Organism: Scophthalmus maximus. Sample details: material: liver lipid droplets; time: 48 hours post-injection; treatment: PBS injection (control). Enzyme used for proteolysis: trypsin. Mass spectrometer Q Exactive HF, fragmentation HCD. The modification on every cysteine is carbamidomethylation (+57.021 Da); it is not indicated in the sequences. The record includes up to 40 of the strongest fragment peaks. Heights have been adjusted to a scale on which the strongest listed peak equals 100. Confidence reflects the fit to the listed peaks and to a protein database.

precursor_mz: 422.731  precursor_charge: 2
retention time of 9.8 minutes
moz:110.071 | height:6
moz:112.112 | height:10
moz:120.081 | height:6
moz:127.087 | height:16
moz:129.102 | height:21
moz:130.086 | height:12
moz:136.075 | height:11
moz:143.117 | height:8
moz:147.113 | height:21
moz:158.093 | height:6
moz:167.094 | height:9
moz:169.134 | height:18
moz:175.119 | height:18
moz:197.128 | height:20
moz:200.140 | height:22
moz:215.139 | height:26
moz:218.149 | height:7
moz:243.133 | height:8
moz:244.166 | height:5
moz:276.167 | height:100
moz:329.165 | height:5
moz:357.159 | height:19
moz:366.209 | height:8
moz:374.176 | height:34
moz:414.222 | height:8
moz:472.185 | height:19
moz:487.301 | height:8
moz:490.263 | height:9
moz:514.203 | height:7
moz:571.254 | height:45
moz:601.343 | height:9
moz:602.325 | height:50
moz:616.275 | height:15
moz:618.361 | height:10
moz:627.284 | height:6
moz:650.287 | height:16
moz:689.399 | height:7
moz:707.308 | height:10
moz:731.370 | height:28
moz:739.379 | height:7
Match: LEDALQR (prob. 0.95)
Mods: none
Elemental formula: C35H61N11O13
Matched intensity: 23%
Backbone bonds with an ion: 4 of 6
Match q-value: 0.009
Residues whose order the peaks leave open: A4-Q6
Ion assignments:
158.093  y1-NH3
175.119  y1
215.139  a2
243.133  b2
414.222  parent-NH3++
487.301  y4
602.325  y5
731.370  y6